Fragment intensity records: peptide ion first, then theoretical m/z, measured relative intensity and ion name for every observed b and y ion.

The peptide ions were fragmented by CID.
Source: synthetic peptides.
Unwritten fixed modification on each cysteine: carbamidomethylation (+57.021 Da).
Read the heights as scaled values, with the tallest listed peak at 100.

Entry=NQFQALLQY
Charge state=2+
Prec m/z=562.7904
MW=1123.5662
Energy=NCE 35
| MZ | RA % | assignment |
| ----- | ----- | ----- |
| 182.081 | 23 | y1 |
| 243.109 | 3 | b2 |
| 310.140 | 19 | y2 |
| 390.177 | 5 | b3 |
| 423.224 | 76 | y3 |
| 518.236 | 11 | b4 |
| 536.308 | 14 | y4 |
| 589.273 | 15 | b5 |
| 607.345 | 11 | y5 |
| 702.357 | 100 | b6 |
| 735.404 | 3 | y6 |
| 815.441 | 28 | b7 |
| 882.472 | 1 | y7 |
| 943.500 | 48 | b8 |
| 1010.531 | 1 | y8 |

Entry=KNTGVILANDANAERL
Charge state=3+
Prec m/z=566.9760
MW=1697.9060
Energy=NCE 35
| MZ | RA % | assignment |
| ----- | ----- | ----- |
| 201.111 | 1 | b4 2+ |
| 243.145 | 5 | b2 |
| 288.203 | 27 | y2 |
| 301.666 | 9 | y5 2+ |
| 307.187 | 1 | b6 2+ |
| 337.185 | 5 | y6 2+ |
| 344.193 | 1 | b3 |
| 363.729 | 19 | b7 2+ |
| 394.698 | 7 | y7 2+ |
| 399.248 | 30 | b8 2+ |
| 401.214 | 3 | b4 |
| 417.246 | 41 | y3 |
| 451.720 | 24 | y8 2+ |
| 456.269 | 15 | b9 2+ |
| 487.239 | 19 | y9 2+ |
| 488.283 | 38 | y4 |
| 500.283 | 40 | b5 |
| 513.783 | 27 | b10 2+ |
| 543.781 | 34 | y10 2+ |
| 549.301 | 48 | b11 2+ |
| 600.323 | 15 | y11 2+ |
| 602.326 | 72 | y5 |
| 606.323 | 20 | b12 2+ |
| 613.367 | 46 | b6 |
| 641.841 | 45 | b13 2+ |
| 673.363 | 34 | y6 |
| 678.367 | 1 | y13 2+ |
| 706.362 | 31 | b14 2+ |
| 726.451 | 33 | b7 |
| 728.891 | 9 | y14 2+ |
| 784.413 | 100 | b15 2+ |
| 788.390 | 19 | y7 |
| 797.488 | 20 | b8 |
| 902.433 | 30 | y8 |
| 911.531 | 4 | b9 |
| 973.470 | 7 | y9 |
| 1026.558 | 4 | b10 |
| 1086.554 | 1 | y10 |
| 1097.595 | 4 | b11 |

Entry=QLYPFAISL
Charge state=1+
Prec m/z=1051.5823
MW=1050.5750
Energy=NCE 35
| MZ | RA % | assignment |
| ----- | ----- | ----- |
| 403.255 | 2 | y4 |
| 405.213 | 2 | b3 |
| 550.324 | 1 | y5 |
| 647.376 | 100 | y6 |
| 649.334 | 5 | b5 |
| 720.372 | 26 | b6 |
| 810.440 | 35 | y7 |
| 833.456 | 78 | b7 |
| 920.488 | 25 | b8 |
| 923.524 | 1 | y8 |

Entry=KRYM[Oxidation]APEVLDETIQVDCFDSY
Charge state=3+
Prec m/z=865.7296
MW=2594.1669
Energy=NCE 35
| MZ | RA % | assignment |
| ----- | ----- | ----- |
| 269.113 | 6 | y2 |
| 285.203 | 1 | b2 |
| 298.155 | 1 | b4 2+ |
| 382.200 | 1 | b6 2+ |
| 384.140 | 2 | y3 |
| 448.267 | 2 | b3 |
| 496.255 | 20 | b8 2+ |
| 531.209 | 5 | y4 |
| 552.797 | 16 | b9 2+ |
| 595.302 | 3 | b4 |
| 610.311 | 19 | b10 2+ |
| 666.339 | 8 | b5 |
| 674.832 | 13 | b11 2+ |
| 691.239 | 9 | y5 |
| 725.356 | 30 | b12 2+ |
| 763.392 | 2 | b6 |
| 781.898 | 88 | b13 2+ |
| 806.266 | 56 | y6 |
| 845.927 | 61 | b14 2+ |
| 892.435 | 2 | b7 |
| 895.461 | 100 | b15 2+ |
| 905.335 | 12 | y7 |
| 952.975 | 31 | b16 2+ |
| 991.503 | 4 | b8 |
| 1033.393 | 55 | y8 |
| 1104.587 | 3 | b9 |
| 1106.524 | 42 | b18 2+ |
| 1146.477 | 10 | y9 |
| 1164.038 | 72 | b19 2+ |
| 1207.554 | 53 | b20 2+ |
| 1219.614 | 2 | b10 |
| 1234.043 | 1 | y20 2+ |
| 1247.525 | 5 | y10 |
| 1348.657 | 1 | b11 |
| 1376.568 | 4 | y11 |
| 1449.704 | 1 | b12 |
| 1491.594 | 5 | y12 |
| 1604.678 | 2 | y13 |
| 1703.747 | 1 | y14 |

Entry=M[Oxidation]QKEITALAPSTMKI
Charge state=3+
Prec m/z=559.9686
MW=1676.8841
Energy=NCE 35
| MZ | RA % | assignment |
| ----- | ----- | ----- |
| 260.197 | 8 | y2 |
| 267.123 | 1 | b4 2+ |
| 276.101 | 1 | b2 |
| 290.162 | 1 | y5 2+ |
| 323.665 | 1 | b5 2+ |
| 338.689 | 25 | y6 2+ |
| 374.189 | 11 | b6 2+ |
| 374.207 | 11 | y7 2+ |
| 391.237 | 2 | y3 |
| 404.196 | 1 | b3 |
| 409.707 | 20 | b7 2+ |
| 430.749 | 3 | y8 2+ |
| 466.250 | 49 | b8 2+ |
| 466.268 | 49 | y9 2+ |
| 492.285 | 14 | y4 |
| 501.768 | 79 | b9 2+ |
| 516.792 | 26 | y10 2+ |
| 533.239 | 5 | b4 |
| 550.294 | 13 | b10 2+ |
| 573.334 | 1 | y11 2+ |
| 579.317 | 3 | y5 |
| 593.810 | 2 | b11 2+ |
| 637.855 | 1 | y12 2+ |
| 644.334 | 2 | b12 2+ |
| 646.323 | 3 | b5 |
| 676.370 | 100 | y6 |
| 709.855 | 28 | b13 2+ |
| 747.371 | 23 | b6 |
| 747.407 | 23 | y7 |
| 773.902 | 38 | b14 2+ |
| 818.408 | 6 | b7 |
| 860.491 | 6 | y8 |
| 931.492 | 7 | b8 |
| 931.528 | 7 | y9 |
| 1002.529 | 9 | b9 |
| 1032.576 | 1 | y10 |

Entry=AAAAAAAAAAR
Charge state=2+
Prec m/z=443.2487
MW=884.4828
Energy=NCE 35
| MZ | RA % | assignment |
| ----- | ----- | ----- |
| 143.081 | 9 | b2 |
| 175.119 | 7 | y1 |
| 214.119 | 22 | b3 |
| 230.137 | 1 | y5 2+ |
| 246.156 | 41 | y2 |
| 265.656 | 1 | y6 2+ |
| 285.156 | 41 | b4 |
| 301.174 | 1 | y7 2+ |
| 317.193 | 56 | y3 |
| 336.693 | 1 | y8 2+ |
| 356.193 | 69 | b5 |
| 372.212 | 26 | y9 2+ |
| 388.230 | 73 | y4 |
| 407.730 | 3 | y10 2+ |
| 427.230 | 77 | b6 |
| 459.267 | 85 | y5 |
| 498.267 | 62 | b7 |
| 530.305 | 100 | y6 |
| 569.304 | 53 | b8 |
| 601.342 | 76 | y7 |
| 640.341 | 40 | b9 |
| 672.379 | 24 | y8 |
| 711.378 | 12 | b10 |
| 743.416 | 25 | y9 |
| 814.453 | 1 | y10 |

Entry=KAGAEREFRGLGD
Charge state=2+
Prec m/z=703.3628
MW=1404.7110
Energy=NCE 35
| MZ | RA % | assignment |
| ----- | ----- | ----- |
| 200.139 | 1 | b2 |
| 257.161 | 1 | b3 |
| 304.150 | 1 | y3 |
| 328.198 | 3 | b4 |
| 361.172 | 1 | y4 |
| 397.196 | 1 | y7 2+ |
| 445.230 | 1 | b8 2+ |
| 457.241 | 14 | b5 |
| 475.246 | 11 | y8 2+ |
| 517.273 | 5 | y5 |
| 523.281 | 39 | b9 2+ |
| 539.767 | 3 | y9 2+ |
| 575.286 | 5 | y10 2+ |
| 603.797 | 32 | y11 2+ |
| 608.333 | 9 | b11 2+ |
| 613.342 | 15 | b6 |
| 636.844 | 100 | b12 2+ |
| 639.315 | 30 | y12 2+ |
| 664.341 | 71 | y6 |
| 742.384 | 35 | b7 |
| 793.384 | 11 | y7 |
| 889.453 | 8 | b8 |
| 949.485 | 9 | y8 |
| 1045.554 | 1 | b9 |
| 1078.528 | 1 | y9 |
| 1102.575 | 1 | b10 |
| 1149.565 | 1 | y10 |
| 1206.586 | 1 | y11 |
| 1215.659 | 1 | b11 |
| 1272.681 | 1 | b12 |
| 1277.623 | 1 | y12 |

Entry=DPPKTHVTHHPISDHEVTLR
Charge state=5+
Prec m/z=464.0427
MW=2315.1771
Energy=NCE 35
| MZ | RA % | assignment |
| ----- | ----- | ----- |
| 175.119 | 5 | y1 |
| 195.129 | 1 | y3 2+ |
| 213.087 | 5 | b2 |
| 226.119 | 2 | b6 3+ |
| 244.663 | 1 | y4 2+ |
| 252.145 | 1 | y6 3+ |
| 259.141 | 1 | b7 3+ |
| 270.145 | 1 | b5 2+ |
| 288.203 | 3 | y2 |
| 292.824 | 1 | b8 3+ |
| 309.184 | 2 | y5 2+ |
| 310.140 | 1 | b3 |
| 319.498 | 1 | y8 3+ |
| 338.674 | 3 | b6 2+ |
| 357.193 | 1 | y9 3+ |
| 377.714 | 6 | y6 2+ |
| 384.197 | 11 | b10 3+ |
| 388.208 | 2 | b7 2+ |
| 389.544 | 100 | y10 3+ |
| 416.548 | 2 | b11 3+ |
| 435.227 | 15 | y7 2+ |
| 435.230 | 15 | y11 3+ |
| 478.743 | 11 | y8 2+ |
| 480.916 | 3 | y12 3+ |
| 483.253 | 8 | b13 3+ |
| 488.319 | 13 | y4 |
| 507.262 | 2 | b9 2+ |
| 514.599 | 14 | y13 3+ |
| 521.595 | 3 | b14 3+ |
| 535.285 | 6 | y9 2+ |
| 547.622 | 17 | y14 3+ |
| 567.281 | 14 | b15 3+ |
| 575.791 | 17 | b10 2+ |
| 583.812 | 23 | y10 2+ |
| 610.296 | 1 | b16 3+ |
| 617.362 | 6 | y5 |
| 624.318 | 1 | b11 2+ |
| 626.990 | 6 | y16 3+ |
| 643.318 | 1 | b17 3+ |
| 652.341 | 2 | y11 2+ |
| 669.689 | 1 | y17 3+ |
| 676.341 | 3 | b6 |
| 680.860 | 1 | b12 2+ |
| 720.871 | 1 | y12 2+ |
| 724.376 | 2 | b13 2+ |
| 734.391 | 1 | y19 3+ |
| 754.421 | 1 | y6 |
| 771.395 | 1 | y13 2+ |
| 775.410 | 1 | b7 |
| 781.889 | 2 | b14 2+ |
| 869.448 | 1 | y7 |
| 956.480 | 1 | y8 |
| 1069.564 | 1 | y9 |
| 1166.616 | 1 | y10 |

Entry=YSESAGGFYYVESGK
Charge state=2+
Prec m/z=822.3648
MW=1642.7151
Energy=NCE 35
| MZ | RA % | assignment |
| ----- | ----- | ----- |
| 251.103 | 2 | b2 |
| 291.166 | 6 | y3 |
| 380.145 | 3 | b3 |
| 420.209 | 13 | y4 |
| 423.206 | 1 | y7 2+ |
| 467.177 | 4 | b4 |
| 496.740 | 1 | y8 2+ |
| 519.277 | 13 | y5 |
| 525.251 | 1 | y9 2+ |
| 538.214 | 8 | b5 |
| 553.761 | 1 | y10 2+ |
| 589.280 | 1 | y11 2+ |
| 595.236 | 3 | b6 |
| 632.796 | 1 | y12 2+ |
| 652.257 | 2 | b7 |
| 682.341 | 20 | y6 |
| 697.317 | 8 | y13 2+ |
| 740.833 | 4 | y14 2+ |
| 799.326 | 8 | b8 |
| 845.404 | 32 | y7 |
| 962.389 | 4 | b9 |
| 992.472 | 14 | y8 |
| 1049.494 | 29 | y9 |
| 1106.515 | 100 | y10 |
| 1125.452 | 4 | b10 |
| 1177.552 | 24 | y11 |
| 1224.521 | 6 | b11 |
| 1264.584 | 22 | y12 |
| 1353.563 | 5 | b12 |
| 1393.627 | 4 | y13 |
| 1440.595 | 2 | b13 |
| 1480.659 | 1 | y14 |
| 1497.617 | 1 | b14 |

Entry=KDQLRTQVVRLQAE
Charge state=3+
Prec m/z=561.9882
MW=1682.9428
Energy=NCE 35
| MZ | RA % | assignment |
| ----- | ----- | ----- |
| 219.098 | 1 | y2 |
| 243.140 | 1 | b4 2+ |
| 244.129 | 1 | b2 |
| 308.674 | 1 | y5 2+ |
| 321.190 | 1 | b5 2+ |
| 347.156 | 1 | y3 |
| 358.208 | 1 | y6 2+ |
| 371.714 | 1 | b6 2+ |
| 372.188 | 1 | b3 |
| 407.743 | 1 | y7 2+ |
| 435.743 | 1 | b7 2+ |
| 460.240 | 1 | y4 |
| 471.772 | 1 | y8 2+ |
| 485.272 | 1 | b4 |
| 485.277 | 1 | b8 2+ |
| 522.296 | 1 | y9 2+ |
| 534.812 | 1 | b9 2+ |
| 600.346 | 4 | y10 2+ |
| 612.862 | 1 | b10 2+ |
| 616.341 | 2 | y5 |
| 641.373 | 1 | b5 |
| 656.888 | 5 | y11 2+ |
| 669.404 | 2 | b11 2+ |
| 715.410 | 4 | y6 |
| 720.918 | 18 | y12 2+ |
| 733.434 | 4 | b12 2+ |
| 742.421 | 1 | b6 |
| 768.952 | 10 | b13 2+ |
| 778.431 | 100 | y13 2+ |
| 814.478 | 2 | y7 |
| 870.479 | 1 | b7 |
| 942.537 | 1 | y8 |
| 969.548 | 1 | b8 |
| 1043.584 | 1 | y9 |
| 1068.616 | 1 | b9 |

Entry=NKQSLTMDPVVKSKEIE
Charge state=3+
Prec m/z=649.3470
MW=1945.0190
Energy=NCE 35
| MZ | RA % | assignment |
| ----- | ----- | ----- |
| 186.106 | 1 | b3 2+ |
| 243.145 | 8 | b2 |
| 261.145 | 4 | y2 |
| 286.164 | 1 | b5 2+ |
| 303.161 | 1 | y5 2+ |
| 367.208 | 1 | y6 2+ |
| 371.204 | 7 | b3 |
| 390.187 | 7 | y3 |
| 402.208 | 2 | b7 2+ |
| 416.742 | 5 | y7 2+ |
| 458.236 | 5 | b4 |
| 459.721 | 5 | b8 2+ |
| 466.277 | 2 | y8 2+ |
| 508.247 | 5 | b9 2+ |
| 514.803 | 100 | y9 2+ |
| 518.282 | 10 | y4 |
| 557.782 | 8 | b10 2+ |
| 571.320 | 13 | b5 |
| 572.316 | 8 | y10 2+ |
| 605.314 | 23 | y5 |
| 607.316 | 6 | b11 2+ |
| 637.837 | 37 | y11 2+ |
| 671.363 | 4 | b12 2+ |
| 672.367 | 5 | b6 |
| 688.361 | 24 | y12 2+ |
| 733.409 | 17 | y6 |
| 744.903 | 11 | y13 2+ |
| 778.927 | 10 | b14 2+ |
| 788.419 | 60 | y14 2+ |
| 803.408 | 8 | b7 |
| 832.477 | 17 | y7 |
| 843.448 | 21 | b15 2+ |
| 852.448 | 59 | y15 2+ |
| 899.990 | 23 | b16 2+ |
| 916.495 | 2 | y16 2+ |
| 918.435 | 48 | b8 |
| 931.546 | 4 | y8 |
| 1015.488 | 1 | b9 |
| 1028.599 | 14 | y9 |
| 1114.556 | 2 | b10 |
| 1143.626 | 3 | y10 |
| 1213.625 | 2 | b11 |
| 1274.666 | 1 | y11 |
| 1375.714 | 1 | y12 |
| 1428.752 | 1 | b13 |
| 1556.846 | 1 | b14 |

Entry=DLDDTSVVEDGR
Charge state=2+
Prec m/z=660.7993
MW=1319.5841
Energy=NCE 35
| MZ | RA % | assignment |
| ----- | ----- | ----- |
| 229.118 | 4 | b2 |
| 232.140 | 5 | y2 |
| 344.145 | 4 | b3 |
| 347.167 | 8 | y3 |
| 381.193 | 1 | y7 2+ |
| 459.172 | 7 | b4 |
| 476.210 | 29 | y4 |
| 489.230 | 100 | y9 2+ |
| 546.744 | 4 | y10 2+ |
| 560.220 | 17 | b5 |
| 575.278 | 52 | y5 |
| 603.286 | 15 | y11 2+ |
| 647.252 | 8 | b6 |
| 674.347 | 29 | y6 |
| 746.320 | 18 | b7 |
| 761.379 | 28 | y7 |
| 845.389 | 15 | b8 |
| 862.427 | 12 | y8 |
| 974.431 | 4 | b9 |
| 977.453 | 9 | y9 |
| 1089.458 | 2 | b10 |
| 1092.480 | 19 | y10 |
| 1146.480 | 1 | b11 |
| 1205.564 | 1 | y11 |

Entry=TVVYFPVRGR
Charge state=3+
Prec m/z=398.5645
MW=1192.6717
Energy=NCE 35
| MZ | RA % | assignment |
| ----- | ----- | ----- |
| 175.119 | 1 | y1 |
| 194.624 | 1 | y3 2+ |
| 201.123 | 15 | b2 |
| 232.140 | 1 | y2 |
| 244.159 | 1 | y4 2+ |
| 292.685 | 1 | y5 2+ |
| 300.192 | 2 | b3 |
| 366.219 | 2 | y6 2+ |
| 447.751 | 14 | y7 2+ |
| 463.255 | 1 | b4 |
| 481.777 | 1 | b8 2+ |
| 497.285 | 100 | y8 2+ |
| 546.819 | 1 | y9 2+ |
| 584.363 | 1 | y5 |
| 610.324 | 1 | b5 |
| 731.431 | 1 | y6 |

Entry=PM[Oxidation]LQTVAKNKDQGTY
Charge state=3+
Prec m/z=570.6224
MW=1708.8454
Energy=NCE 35
| MZ | RA % | assignment |
| ----- | ----- | ----- |
| 182.081 | 50 | y1 |
| 245.095 | 31 | b2 |
| 283.129 | 14 | y2 |
| 340.150 | 7 | y3 |
| 356.169 | 3 | y6 2+ |
| 358.180 | 18 | b3 |
| 413.190 | 10 | y7 2+ |
| 443.247 | 7 | b8 2+ |
| 468.209 | 62 | y4 |
| 477.238 | 17 | y8 2+ |
| 486.238 | 42 | b4 |
| 500.268 | 28 | b9 2+ |
| 512.757 | 25 | y9 2+ |
| 562.291 | 34 | y10 2+ |
| 564.316 | 7 | b10 2+ |
| 583.236 | 7 | y5 |
| 587.286 | 32 | b5 |
| 612.815 | 21 | y11 2+ |
| 676.844 | 18 | y12 2+ |
| 685.858 | 20 | b12 2+ |
| 686.354 | 36 | b6 |
| 711.331 | 22 | y6 |
| 714.369 | 31 | b13 2+ |
| 733.386 | 100 | y13 2+ |
| 757.391 | 22 | b7 |
| 764.893 | 71 | b14 2+ |
| 806.904 | 89 | y14 2+ |
| 825.374 | 77 | y7 |
| 885.486 | 10 | b8 |
| 953.469 | 19 | y8 |
| 999.529 | 3 | b9 |
| 1024.506 | 17 | y9 |
| 1123.574 | 2 | y10 |
| 1127.624 | 1 | b10 |
| 1224.622 | 3 | y11 |
| 1242.651 | 1 | b11 |